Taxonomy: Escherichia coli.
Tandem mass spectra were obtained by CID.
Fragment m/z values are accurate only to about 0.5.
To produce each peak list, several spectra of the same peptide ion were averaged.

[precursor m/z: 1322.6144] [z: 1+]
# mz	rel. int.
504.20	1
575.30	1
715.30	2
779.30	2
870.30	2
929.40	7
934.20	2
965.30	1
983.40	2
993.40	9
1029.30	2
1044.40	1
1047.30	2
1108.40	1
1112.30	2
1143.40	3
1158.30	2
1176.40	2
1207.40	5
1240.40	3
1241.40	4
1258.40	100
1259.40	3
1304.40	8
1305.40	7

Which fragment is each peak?
993.40: y9; 1207.40: y11; 779.30: y7

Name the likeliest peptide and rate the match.
DVDTLGM[Oxidation]ADIEK
How sure: 0.99
Alternative assignments: nothing close

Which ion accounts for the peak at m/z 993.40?
m/z 993.40 = y9; the last 9 residues (TLGMADIEK), charge 1+.